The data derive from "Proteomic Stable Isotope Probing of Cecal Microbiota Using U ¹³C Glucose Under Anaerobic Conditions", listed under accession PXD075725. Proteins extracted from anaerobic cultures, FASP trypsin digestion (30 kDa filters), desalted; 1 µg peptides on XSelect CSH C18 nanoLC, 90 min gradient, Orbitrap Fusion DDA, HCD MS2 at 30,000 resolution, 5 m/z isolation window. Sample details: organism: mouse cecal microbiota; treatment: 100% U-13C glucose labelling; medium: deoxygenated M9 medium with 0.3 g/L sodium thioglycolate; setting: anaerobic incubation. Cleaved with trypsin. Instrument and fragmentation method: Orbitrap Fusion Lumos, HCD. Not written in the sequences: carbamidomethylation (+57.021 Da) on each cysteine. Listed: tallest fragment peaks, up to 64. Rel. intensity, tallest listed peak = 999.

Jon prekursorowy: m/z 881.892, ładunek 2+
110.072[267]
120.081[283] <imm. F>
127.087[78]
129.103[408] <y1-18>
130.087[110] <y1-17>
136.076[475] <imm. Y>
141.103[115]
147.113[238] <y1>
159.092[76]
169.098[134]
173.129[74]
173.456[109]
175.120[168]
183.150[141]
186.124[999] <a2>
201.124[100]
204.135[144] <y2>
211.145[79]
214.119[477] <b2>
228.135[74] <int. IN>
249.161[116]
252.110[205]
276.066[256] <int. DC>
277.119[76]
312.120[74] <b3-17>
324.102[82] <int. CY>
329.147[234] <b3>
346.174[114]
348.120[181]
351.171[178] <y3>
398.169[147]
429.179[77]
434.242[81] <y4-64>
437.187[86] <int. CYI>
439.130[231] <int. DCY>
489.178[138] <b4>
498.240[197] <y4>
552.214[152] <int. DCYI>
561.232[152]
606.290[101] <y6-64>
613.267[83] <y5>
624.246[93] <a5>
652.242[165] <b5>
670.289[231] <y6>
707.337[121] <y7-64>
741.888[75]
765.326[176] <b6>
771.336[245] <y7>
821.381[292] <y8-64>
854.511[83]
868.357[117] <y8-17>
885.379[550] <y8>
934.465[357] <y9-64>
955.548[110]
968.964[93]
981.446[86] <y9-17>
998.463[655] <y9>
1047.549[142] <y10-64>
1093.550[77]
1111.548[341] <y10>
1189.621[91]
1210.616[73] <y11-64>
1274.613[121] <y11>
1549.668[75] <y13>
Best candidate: NVDCYIINTGDFM(+15.99)GK
Confidence: very strong
Mods: oxidation on M13
Chemical formula: C75H115N19O26S2
Calculated monoisotopic mass: 1761.7702 Da
Share of listed intensity explained: 75%
Observed mass: 1761.769 Da
Order not shown by the fragments: N1-V2